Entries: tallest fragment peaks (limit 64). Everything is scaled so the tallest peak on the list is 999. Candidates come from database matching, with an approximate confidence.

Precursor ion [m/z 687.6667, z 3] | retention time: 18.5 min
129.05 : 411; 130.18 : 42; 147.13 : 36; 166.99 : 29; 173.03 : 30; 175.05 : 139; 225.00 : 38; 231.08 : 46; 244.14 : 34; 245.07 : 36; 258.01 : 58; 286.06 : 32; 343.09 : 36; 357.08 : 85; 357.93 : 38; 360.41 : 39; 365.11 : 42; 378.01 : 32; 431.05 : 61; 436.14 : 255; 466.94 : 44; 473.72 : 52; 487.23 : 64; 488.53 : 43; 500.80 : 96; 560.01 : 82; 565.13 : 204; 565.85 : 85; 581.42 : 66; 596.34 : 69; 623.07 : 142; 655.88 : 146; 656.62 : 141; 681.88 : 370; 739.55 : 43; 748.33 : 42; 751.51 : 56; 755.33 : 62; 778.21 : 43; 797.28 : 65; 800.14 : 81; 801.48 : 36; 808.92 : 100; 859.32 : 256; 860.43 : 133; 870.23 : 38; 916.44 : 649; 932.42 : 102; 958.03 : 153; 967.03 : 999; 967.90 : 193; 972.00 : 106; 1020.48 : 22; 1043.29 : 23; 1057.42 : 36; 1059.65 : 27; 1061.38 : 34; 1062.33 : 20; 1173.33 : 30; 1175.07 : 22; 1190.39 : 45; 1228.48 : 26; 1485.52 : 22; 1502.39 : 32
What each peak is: y1 at 175.05, y4^2 at 244.14, y2-17 at 286.06, y7^2 at 436.14, b8^2 at 466.94, y4 at 487.23, y8^2 at 500.80, y9^2 at 565.13, y10^2 at 623.07, precursor-18^3 at 681.88, y6-17 at 755.33, y13^2 at 808.92, y14^2 at 859.32, y15^2 at 916.44, b8 at 932.42, y16-18^2 at 958.03, y16^2 at 967.03, b9 at 1061.38, b9 M+1 at 1062.33, b10 at 1190.39
Ranking:
  KTNTNEEDEEVREAIQR (confidence 0.99)
Modified residues: none
Molecular formula: C82H137N27O35
Theoretical neutral mass: 2059.9770 Da
Mass error: +0.6 ppm
Cleavages seen: 10 of 16
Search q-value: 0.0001
Observed mass: 2059.978 Da
Residues the ladder does not order: N5-E7, V11-E13, A14-Q16

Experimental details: Sample origin: Xenopus laevis. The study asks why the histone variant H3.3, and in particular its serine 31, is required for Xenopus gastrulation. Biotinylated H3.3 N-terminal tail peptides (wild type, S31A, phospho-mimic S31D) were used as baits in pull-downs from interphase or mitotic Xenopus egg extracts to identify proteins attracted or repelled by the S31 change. The sample: material: egg extract; extract: biotinylated H3.3 N-terminal tail peptide pull-down, streptavidin beads. Proteolysis was carried out with trypsin. Peptides were fragmented with HCD and the spectra were recorded on Orbitrap Fusion. Fragment masses are of low resolution, good to about 0.5 m/z.